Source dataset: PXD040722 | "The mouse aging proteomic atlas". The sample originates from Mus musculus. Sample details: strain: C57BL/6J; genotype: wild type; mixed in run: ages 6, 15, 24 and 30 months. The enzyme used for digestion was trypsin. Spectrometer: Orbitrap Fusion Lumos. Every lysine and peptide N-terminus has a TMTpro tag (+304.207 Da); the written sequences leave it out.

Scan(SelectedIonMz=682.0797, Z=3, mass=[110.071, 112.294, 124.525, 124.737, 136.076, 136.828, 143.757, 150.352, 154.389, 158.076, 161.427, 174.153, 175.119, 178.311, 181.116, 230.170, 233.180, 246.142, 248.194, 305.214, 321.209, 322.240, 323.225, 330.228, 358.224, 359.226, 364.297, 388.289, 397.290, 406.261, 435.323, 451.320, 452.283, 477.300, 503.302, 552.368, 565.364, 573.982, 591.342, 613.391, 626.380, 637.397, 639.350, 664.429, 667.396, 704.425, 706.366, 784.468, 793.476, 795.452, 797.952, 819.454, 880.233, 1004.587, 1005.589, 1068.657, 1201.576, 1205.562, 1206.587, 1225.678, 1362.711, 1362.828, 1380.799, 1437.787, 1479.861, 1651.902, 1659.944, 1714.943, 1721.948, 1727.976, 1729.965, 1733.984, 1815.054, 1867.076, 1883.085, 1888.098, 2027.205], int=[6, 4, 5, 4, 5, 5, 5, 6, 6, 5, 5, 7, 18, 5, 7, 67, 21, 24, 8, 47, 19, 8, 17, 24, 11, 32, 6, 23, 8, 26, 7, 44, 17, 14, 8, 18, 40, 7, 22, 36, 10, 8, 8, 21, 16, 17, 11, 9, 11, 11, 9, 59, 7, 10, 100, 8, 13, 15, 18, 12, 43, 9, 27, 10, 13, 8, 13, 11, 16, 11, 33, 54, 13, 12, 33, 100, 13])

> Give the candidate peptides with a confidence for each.
TANLDKEVNK (99%)

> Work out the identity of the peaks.
305.214 intact tag | 406.261 b1 | 451.320 y1 | 477.300 b2 | 565.364 y2 | 591.342 b3 | 613.391 y5(2+) | 626.380 b6(2+) | 664.429 y3 | 704.425 b4 | 784.468 y8(2+) | 793.476 y4 | 819.454 b5 | 1380.799 b7 | 1479.861 b8

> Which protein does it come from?
C-1-tetrahydrofolate synthase, cytoplasmic (Mthfd1, Q922D8), residues 199 to 208.